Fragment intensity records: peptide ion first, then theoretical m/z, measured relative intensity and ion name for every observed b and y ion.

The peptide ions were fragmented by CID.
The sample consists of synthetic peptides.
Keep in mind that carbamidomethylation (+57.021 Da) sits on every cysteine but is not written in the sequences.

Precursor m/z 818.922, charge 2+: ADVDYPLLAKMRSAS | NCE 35
286.140/2% [b3]
401.167/8% [b4]
420.220/5% [y4]
432.242/2% [y8++]
488.784/3% [y9++]
537.310/25% [y10++]
551.261/18% [y5]
564.230/12% [b5]
609.315/1% [b11++]
618.842/66% [y11++]
661.283/3% [b6]
676.356/14% [y12++]
679.356/28% [y6]
687.366/12% [b12++]
725.890/100% [y13++]
730.882/5% [b13++]
750.393/38% [y7]
766.401/22% [b14++]
774.367/5% [b7]
783.403/6% [y14++]
863.477/16% [y8]
887.451/7% [b8]
958.488/8% [b9]
976.561/9% [y9]
1073.614/87% [y10]
1086.583/1% [b10]
1217.623/2% [b11]
1236.677/9% [y11]
1351.704/4% [y12]

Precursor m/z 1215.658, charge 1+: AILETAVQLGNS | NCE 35
518.257/8% [y5]
528.303/1% [b5]
599.340/10% [b6]
617.325/4% [y6]
688.362/2% [y7]
698.408/34% [b7]
789.410/3% [y8]
826.467/41% [b8]
918.453/4% [y9]
939.551/100% [b9]
996.572/38% [b10]
1031.537/5% [y10]
1110.615/36% [b11]
1144.621/2% [y11]

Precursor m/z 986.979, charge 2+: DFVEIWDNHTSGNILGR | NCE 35
345.224/13% [y3]
362.171/16% [b3]
409.230/10% [y8++]
458.309/13% [y4]
491.214/35% [b4]
534.781/10% [y10++]
572.352/6% [y5]
592.294/6% [y11++]
604.298/19% [b5]
629.373/35% [y6]
685.334/29% [y12++]
716.405/68% [y7]
741.876/29% [y13++]
790.377/26% [b6]
806.397/65% [y14++]
814.871/16% [b14++]
817.453/61% [y8]
855.932/26% [y15++]
871.413/16% [b15++]
899.923/10% [b16++]
905.404/39% [b7]
929.466/35% [y16++]
954.512/65% [y9]
1019.447/6% [b8]
1068.554/100% [y10]
1156.506/29% [b9]
1183.581/71% [y11]
1257.553/29% [b10]
1344.585/13% [b11]
1369.661/97% [y12]
1401.607/6% [b12]
1482.745/10% [y13]
1515.650/10% [b13]
1611.787/13% [y14]
1628.734/16% [b14]
1741.818/10% [b15]
1798.839/10% [b16]

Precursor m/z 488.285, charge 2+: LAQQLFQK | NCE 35
147.113/8% [y1]
185.128/18% [b2]
275.171/14% [y2]
313.187/11% [b3]
396.224/100% [y6++]
422.240/57% [y3]
431.743/82% [y7++]
441.246/12% [b4]
535.324/33% [y4]
554.330/28% [b5]
663.382/56% [y5]
701.398/16% [b6]
791.441/72% [y6]
829.457/34% [b7]
862.478/22% [y7]

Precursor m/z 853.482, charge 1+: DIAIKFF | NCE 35
300.155/37% [b3]
313.155/4% [y2]
413.239/38% [b4]
441.250/29% [y3]
541.334/11% [b5]
554.334/11% [y4]
625.371/5% [y5]
688.403/100% [b6]
738.455/10% [y6]

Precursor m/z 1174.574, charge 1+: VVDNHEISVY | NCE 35
565.273/12% [b5]
694.315/52% [b6]
747.367/4% [y6]
807.400/91% [b7]
861.410/7% [y7]
894.432/33% [b8]
976.437/25% [y8]
993.500/100% [b9]

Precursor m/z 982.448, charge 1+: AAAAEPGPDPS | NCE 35
415.182/1% [y4]
472.204/1% [y5]
568.273/3% [b7]
569.257/100% [y6]
665.325/3% [b8]
698.299/7% [y7]
769.336/2% [y8]
780.352/16% [b9]
840.373/2% [y9]
877.405/23% [b10]

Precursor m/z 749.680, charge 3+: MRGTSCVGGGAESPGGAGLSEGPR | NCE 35
223.613/1% [b4++]
272.172/2% [y2]
273.138/2% [y5++]
288.149/3% [b2]
329.193/16% [y3]
345.170/2% [b3]
347.144/2% [b6++]
358.190/2% [y7++]
393.709/1% [y8++]
396.678/3% [b7++]
422.220/2% [y9++]
425.189/3% [b8++]
446.218/4% [b4]
450.730/3% [y10++]
453.700/3% [b9++]
458.236/9% [y4]
482.210/4% [b10++]
499.257/66% [y11++]
517.729/9% [b11++]
533.250/11% [b5]
542.773/42% [y12++]
545.268/23% [y5]
582.250/39% [b12++]
607.294/12% [y13++]
625.766/52% [b13++]
642.813/11% [y14++]
658.352/17% [y6]
671.323/24% [y15++]
674.293/43% [b14++]
693.281/16% [b6]
699.834/12% [y16++]
702.803/13% [b15++]
715.373/59% [y7]
728.345/52% [y17++]
731.314/96% [b16++]
766.833/24% [b17++]
777.879/7% [y18++]
786.410/12% [y8]
792.349/22% [b7]
795.343/11% [b18++]
843.432/22% [y9]
849.371/16% [b8]
851.885/27% [b19++]
857.894/6% [y19++]
895.401/9% [b20++]
900.453/27% [y10]
901.410/19% [y20++]
906.392/10% [b9]
951.934/7% [y21++]
959.923/8% [b21++]
963.414/11% [b10]
980.445/12% [y22++]
988.433/6% [b22++]
997.506/100% [y11]
1034.451/17% [b11]
1036.960/6% [b23++]
1058.495/2% [y23++]
1084.538/40% [y12]
1163.493/20% [b12]
1213.581/9% [y13]
1250.525/30% [b13]
1341.639/2% [y15]

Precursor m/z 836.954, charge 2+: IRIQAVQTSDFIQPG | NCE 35
301.151/3% [y3]
511.335/4% [b4]
556.807/1% [b10++]
582.372/3% [b5]
630.341/13% [b11++]
676.330/1% [y6]
681.441/14% [b6]
686.883/20% [b12++]
750.912/100% [b13++]
763.362/1% [y7]
799.438/4% [b14++]
809.499/11% [b7]
864.410/1% [y8]
910.547/5% [b8]
992.468/5% [y9]
997.579/4% [b9]
1091.537/1% [y10]
1112.606/5% [b10]
1259.674/9% [b11]
1372.758/28% [b12]
1500.817/49% [b13]